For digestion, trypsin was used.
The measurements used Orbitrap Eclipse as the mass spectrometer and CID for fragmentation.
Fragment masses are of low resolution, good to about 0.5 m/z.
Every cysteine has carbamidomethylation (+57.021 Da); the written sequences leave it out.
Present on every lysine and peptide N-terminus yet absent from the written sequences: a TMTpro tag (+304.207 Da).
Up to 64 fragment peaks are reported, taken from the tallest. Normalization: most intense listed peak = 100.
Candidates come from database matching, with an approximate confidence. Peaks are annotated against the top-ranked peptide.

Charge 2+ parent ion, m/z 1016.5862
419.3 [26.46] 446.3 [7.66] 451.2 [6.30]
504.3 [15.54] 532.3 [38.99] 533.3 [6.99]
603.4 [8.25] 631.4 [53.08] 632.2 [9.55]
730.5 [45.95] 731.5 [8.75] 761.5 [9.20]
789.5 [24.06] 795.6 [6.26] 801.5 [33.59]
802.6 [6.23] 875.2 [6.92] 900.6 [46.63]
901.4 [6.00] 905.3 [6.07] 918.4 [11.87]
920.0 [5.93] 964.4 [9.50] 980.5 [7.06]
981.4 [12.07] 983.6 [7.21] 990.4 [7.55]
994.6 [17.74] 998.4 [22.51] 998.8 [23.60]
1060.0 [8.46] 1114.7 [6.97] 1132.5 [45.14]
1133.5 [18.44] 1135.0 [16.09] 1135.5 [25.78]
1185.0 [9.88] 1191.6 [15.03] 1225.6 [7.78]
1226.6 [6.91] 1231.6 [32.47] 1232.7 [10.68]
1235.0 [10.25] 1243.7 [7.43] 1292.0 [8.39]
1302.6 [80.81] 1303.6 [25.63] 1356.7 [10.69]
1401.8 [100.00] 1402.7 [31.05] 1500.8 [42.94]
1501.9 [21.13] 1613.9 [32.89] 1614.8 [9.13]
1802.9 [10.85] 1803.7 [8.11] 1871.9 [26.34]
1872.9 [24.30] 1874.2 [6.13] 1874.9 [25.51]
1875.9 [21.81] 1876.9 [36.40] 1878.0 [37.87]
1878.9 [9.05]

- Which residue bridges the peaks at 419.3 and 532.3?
  Gap 113.0: leucine or isoleucine (L/I), residue mass 113.1.

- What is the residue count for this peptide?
  16 amino acid residues.

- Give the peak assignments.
  446.3 y(4), 789.5 y(7), 918.4 y(8), 1132.5 y(10), 1231.6 y(11), 1302.6 y(12), 1401.8 y(13), 1500.8 y(14), 1613.9 y(15), 419.3 b(1), 532.3 b(2), 631.4 b(3), 730.5 b(4), 801.5 b(5), 900.6 b(6), 1114.7 b(8), 1243.7 b(9), 1356.7 b(10), 1225.6 b(9)-H2O, 504.3 a(2), 603.4 a(3), 533.3 b(2) M+1, 632.2 b(3) M+1, 731.5 b(4) M+1, 802.6 b(5) M+1, 1133.5 y(10) M+1, 1226.6 b(9)-H2O M+1, 1232.7 y(11) M+1, 1303.6 y(12) M+1, 1402.7 y(13) M+1, 1501.9 y(14) M+1, 1614.8 y(15) M+1

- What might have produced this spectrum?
  NLVVAVLTELTEEAAR
Match confidence: 99%